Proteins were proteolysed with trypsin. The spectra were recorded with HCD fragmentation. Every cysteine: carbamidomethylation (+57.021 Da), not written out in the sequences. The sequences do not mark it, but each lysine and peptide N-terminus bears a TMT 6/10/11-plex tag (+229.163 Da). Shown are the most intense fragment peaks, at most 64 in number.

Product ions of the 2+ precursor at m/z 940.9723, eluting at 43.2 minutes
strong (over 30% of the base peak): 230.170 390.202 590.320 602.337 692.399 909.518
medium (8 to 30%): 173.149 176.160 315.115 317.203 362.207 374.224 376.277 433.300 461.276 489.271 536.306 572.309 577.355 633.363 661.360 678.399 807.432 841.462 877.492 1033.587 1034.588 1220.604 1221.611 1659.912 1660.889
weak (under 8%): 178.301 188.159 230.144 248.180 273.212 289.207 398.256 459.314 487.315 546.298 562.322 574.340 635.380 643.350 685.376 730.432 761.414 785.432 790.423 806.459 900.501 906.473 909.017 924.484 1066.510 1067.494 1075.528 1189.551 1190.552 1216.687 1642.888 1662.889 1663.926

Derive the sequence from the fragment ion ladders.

Precursor (2+) at m/z 940.9723: neutral mass 1879.930 Da.

y series, reading in from the C-terminus, initial value water plus a proton (19.018):
y1 376.277: +357.259 = K(+229.16)
y2 536.306: +160.029 = C(+57.02)
y3 635.380: +99.074 = V
y4 692.399: +57.019 = G
y5 807.432: +115.033 = a mass that would fit D
y? 1220.604: +413.172 = unidentified residues
MH+ - last y ion: 660.33 = unidentified residues

b ions, from the N-terminus, starting at a proton (1.007):
b1 390.202: +389.195 = C(+57.02) with the terminal +229.16
b2 489.271: +99.069 = V
b3 590.320: +101.049 = T
b4 661.360: +71.040 = A
b? 1189.551: +528.191 = unidentified residues

Putting the steps together: CVTA<gap 413.172><gap 115.033>GVCK. This is not a full sequence.

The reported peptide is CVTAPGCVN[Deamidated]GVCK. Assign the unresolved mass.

PGC[Carbamidomethyl]V weighs 413.173, for the gap of 413.172.
N[Deamidated] weighs 115.027, for the gap of 115.033.
Its calculated mass is 1879.936 Da, and the precursor gives 1879.930.

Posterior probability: 99%
Explained peaks:
m/z 230.170: cleaved tag
m/z 315.115: internal PGC
m/z 362.207: a1
m/z 376.277: y1
m/z 390.202: b1
m/z 461.276: a2
m/z 489.271: b2
m/z 536.306: y2
m/z 562.322: a3
m/z 572.309: b3-H2O
m/z 590.320: b3
m/z 633.363: a4
m/z 635.380: y3
m/z 643.350: b4-H2O
m/z 661.360: b4
m/z 692.399: y4
m/z 807.432: y5
m/z 1066.510: y7
m/z 1189.551: b9
m/z 1220.604: y9